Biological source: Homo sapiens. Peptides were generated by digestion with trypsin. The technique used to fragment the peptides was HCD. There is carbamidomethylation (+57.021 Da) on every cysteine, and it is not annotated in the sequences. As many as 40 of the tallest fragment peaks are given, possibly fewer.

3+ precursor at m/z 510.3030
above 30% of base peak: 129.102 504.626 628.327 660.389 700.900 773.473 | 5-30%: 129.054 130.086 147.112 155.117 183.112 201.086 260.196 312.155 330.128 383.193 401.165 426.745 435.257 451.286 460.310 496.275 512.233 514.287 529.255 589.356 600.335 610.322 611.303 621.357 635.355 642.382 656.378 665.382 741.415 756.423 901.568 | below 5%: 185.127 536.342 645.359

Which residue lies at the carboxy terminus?
K (lysine).

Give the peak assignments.
147.112 y1 | 260.196 y2 | 460.310 y4 | 589.356 y5 | 660.389 y6 | 773.473 y7 | 901.568 y8 | 451.286 y8++ | 536.342 y10++ | 665.382 y12++ | 700.900 y13++ | 529.255 b5 | 628.327 b6 | 756.423 b7 | 435.257 b8++ | 635.355 b12++ | 129.102 y1-H2O | 130.086 y1-NH3 | 642.382 y6-H2O | 656.378 y12-H2O++ | 183.112 b2-NH3 | 312.155 b3-NH3 | 512.233 b5-NH3 | 610.322 b6-H2O | 611.303 b6-NH3 | 426.745 b8-NH3++ | 600.335 a6 | 504.626 precursor-NH3+++ | 185.127 int(IA) | 201.086 int(AE) | 330.128 int(AEE) | 401.165 int(AEEA)

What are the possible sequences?
KAEEAVKIAESILK (almost certain, 99%)

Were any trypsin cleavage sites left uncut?
2 in total, after K1 and K7.